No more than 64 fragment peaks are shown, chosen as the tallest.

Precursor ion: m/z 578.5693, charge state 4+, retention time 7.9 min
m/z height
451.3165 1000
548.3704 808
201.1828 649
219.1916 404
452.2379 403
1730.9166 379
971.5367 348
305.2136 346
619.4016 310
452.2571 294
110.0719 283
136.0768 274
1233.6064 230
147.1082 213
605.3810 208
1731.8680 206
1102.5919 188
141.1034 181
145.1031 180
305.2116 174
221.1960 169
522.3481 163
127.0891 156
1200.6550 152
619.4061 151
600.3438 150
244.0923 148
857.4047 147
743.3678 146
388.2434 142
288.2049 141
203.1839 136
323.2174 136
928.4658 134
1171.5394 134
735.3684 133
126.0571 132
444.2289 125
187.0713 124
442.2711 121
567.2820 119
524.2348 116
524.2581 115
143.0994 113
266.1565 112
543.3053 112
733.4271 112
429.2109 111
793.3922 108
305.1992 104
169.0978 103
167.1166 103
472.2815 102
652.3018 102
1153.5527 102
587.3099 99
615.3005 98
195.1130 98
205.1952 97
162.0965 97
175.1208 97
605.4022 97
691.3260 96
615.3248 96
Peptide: [+304.2054]-HTPPPHMMPPPPAPAK[+304.2054] (prob. 0.99)
Precursor error: -4.7 ppm
Intensity explained: 22%
Measured neutral mass: 2310.248 Da
Labelled peaks: y1 451.3165; b6 971.5367; immonium H 110.0719; b8 1233.6064; b7 1102.5919; intact tag 305.2116; y2 522.3481; y3 619.4061; b9+++ 444.2289; b1 442.2711

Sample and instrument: Sample from Arachis hypogaea. Proteins were digested with trypsin. The data come from TripleTOF 5600.